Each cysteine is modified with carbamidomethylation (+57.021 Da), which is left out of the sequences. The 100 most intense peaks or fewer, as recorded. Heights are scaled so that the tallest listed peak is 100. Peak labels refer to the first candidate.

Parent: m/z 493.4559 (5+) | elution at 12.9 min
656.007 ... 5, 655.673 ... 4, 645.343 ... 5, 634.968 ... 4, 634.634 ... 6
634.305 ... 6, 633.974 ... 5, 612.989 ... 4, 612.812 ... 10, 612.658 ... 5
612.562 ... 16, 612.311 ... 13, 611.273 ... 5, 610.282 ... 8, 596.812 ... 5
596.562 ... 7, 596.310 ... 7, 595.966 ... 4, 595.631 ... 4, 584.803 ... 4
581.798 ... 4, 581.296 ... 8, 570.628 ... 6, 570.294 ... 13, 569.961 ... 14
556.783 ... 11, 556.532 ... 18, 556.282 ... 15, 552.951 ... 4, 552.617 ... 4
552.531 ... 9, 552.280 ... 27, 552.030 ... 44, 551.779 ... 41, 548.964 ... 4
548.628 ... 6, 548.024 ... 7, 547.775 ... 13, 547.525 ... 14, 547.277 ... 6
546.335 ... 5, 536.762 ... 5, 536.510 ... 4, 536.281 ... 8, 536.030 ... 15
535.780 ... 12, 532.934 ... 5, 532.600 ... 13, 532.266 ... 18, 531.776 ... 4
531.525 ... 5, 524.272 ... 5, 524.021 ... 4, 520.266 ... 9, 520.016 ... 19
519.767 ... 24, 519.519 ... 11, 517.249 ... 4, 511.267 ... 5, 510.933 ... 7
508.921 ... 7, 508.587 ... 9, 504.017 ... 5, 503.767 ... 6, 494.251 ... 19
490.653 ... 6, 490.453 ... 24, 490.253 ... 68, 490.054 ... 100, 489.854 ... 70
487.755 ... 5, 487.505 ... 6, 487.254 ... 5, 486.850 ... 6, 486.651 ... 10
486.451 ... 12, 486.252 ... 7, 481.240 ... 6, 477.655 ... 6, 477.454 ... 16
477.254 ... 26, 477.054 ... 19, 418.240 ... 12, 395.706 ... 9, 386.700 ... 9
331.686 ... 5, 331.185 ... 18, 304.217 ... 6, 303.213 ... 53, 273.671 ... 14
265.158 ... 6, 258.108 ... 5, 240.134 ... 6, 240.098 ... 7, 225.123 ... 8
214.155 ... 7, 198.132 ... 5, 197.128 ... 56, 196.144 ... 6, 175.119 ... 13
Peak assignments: 490.054: precursor-17^5, 489.854: precursor-18^5, 490.253: precursor-17^5+i, 303.213: y2, 490.453: precursor-17^5+2i, 331.185: y5^2, 532.266: y13^3, 569.961: y14^3, 273.671: y4^2, 570.294: y14^3+i, 175.119: y1, 532.600: y13^3+i, 418.240: y3, 395.706: y6^2, 386.700: y6-18^2, 508.587: y12^3, 581.296: y9^2, 225.123: b2-17, 610.282: b5-18, 214.155: a2, 508.921: y12^3+i, 570.628: y14^3+2i, 304.217: y2+i, 265.158: y4-17^2, 490.653: precursor-17^5+3i, 481.240: b4-18, 487.254: internal DKDK, 645.343: y10^2, 532.934: y13^3+2i, 331.686: y5^2+i, 612.658: y15^3, 546.335: y4, 656.007: y16^3+i, 655.673: y16^3, 517.249: y8^2, 581.798: y9^2+i, 612.989: y15^3+i
Likeliest peptide: QIEQEKLASM(ox)KKQDEDKDKR - 99%
Monoisotopic mass: 2462.2435 Da
Explained intensity: 46%
Bonds covered: 14 of 19
Protein's organism: Homo sapiens
Neutral mass: 2462.243 Da
Residues the ladder does not order: Q1-Q4, S9-M10, Q13-D14

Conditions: Derived from Homo sapiens. Conditions of this sample: strain: HEK293T; material: cells. The peptides result from digestion with trypsin. Fragmentation technique: HCD.